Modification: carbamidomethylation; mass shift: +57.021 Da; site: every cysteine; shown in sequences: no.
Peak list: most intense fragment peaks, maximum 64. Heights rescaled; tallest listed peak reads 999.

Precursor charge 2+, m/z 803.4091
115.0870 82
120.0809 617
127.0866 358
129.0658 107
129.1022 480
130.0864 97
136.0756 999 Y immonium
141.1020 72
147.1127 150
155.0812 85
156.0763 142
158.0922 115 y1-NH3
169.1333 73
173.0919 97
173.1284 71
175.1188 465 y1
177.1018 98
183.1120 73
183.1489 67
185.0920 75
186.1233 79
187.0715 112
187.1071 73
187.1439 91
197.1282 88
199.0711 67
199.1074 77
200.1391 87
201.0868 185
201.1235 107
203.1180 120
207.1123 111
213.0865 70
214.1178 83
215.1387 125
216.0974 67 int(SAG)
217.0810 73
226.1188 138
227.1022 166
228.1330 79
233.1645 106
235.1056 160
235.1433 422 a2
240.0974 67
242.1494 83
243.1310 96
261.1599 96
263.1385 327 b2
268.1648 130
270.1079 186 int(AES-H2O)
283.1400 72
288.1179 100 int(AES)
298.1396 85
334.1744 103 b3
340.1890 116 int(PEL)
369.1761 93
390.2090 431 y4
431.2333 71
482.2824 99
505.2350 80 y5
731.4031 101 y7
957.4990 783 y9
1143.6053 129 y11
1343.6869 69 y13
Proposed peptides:
1. VYAESVPELLDSAGR, probability 99%
Elemental formula: C70H112N18O25; Calculated monoisotopic mass: 1604.8046 Da; Precursor error: -0.6 ppm; Share of listed intensity explained: 44%; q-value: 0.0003; Order not shown by the fragments: V1-Y2, S5-V6, P7-E8, S12-G14

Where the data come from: Protein cleavage by trypsin. Fragment ions were generated by HCD.